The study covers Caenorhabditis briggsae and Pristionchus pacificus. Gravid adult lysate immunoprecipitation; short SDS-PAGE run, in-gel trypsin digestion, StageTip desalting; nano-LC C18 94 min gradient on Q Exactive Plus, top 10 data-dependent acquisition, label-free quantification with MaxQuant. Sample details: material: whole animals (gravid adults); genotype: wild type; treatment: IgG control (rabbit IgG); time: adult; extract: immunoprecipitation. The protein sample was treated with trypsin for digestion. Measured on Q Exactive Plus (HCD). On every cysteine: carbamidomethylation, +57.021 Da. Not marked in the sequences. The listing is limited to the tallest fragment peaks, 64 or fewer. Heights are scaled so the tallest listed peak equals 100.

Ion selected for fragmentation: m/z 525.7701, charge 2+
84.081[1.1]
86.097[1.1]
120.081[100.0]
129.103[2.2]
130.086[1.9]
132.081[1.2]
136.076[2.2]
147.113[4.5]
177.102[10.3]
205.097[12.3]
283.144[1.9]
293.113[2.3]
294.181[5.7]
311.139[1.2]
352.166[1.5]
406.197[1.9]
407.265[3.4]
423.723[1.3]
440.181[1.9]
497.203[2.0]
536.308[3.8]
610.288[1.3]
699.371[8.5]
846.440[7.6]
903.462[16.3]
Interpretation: FGFYELFK, 0.99
Modifications: none
Molecular formula: C55H71N9O12
Precursor mass error: +3.3 ppm
Explained intensity: 99%
Cleavages seen: 7 of 7
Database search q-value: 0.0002
Protein match: Mitochondrial carrier protein (WBGene00304347, A0A8R1V4N9)
Taxon: Pristionchus pacificus
Measured neutral mass: 1049.526 Da
Residues whose order the peaks leave open: none
Fragment matches:
84.081	imm(K-NH3)
86.097	imm(L/I)
120.081	imm(F)
129.103	y1-H2O
130.086	y1-NH3
136.076	imm(Y)
147.113	y1
177.102	a2
205.097	b2
283.144	int FY-CO
293.113	int YE
294.181	y2
311.139	int FY
352.166	b3
406.197	int YEL
407.265	y3
423.723	y6^2
440.181	int FYE
497.203	int GFYE
536.308	y4
699.371	y5
846.440	y6
903.462	y7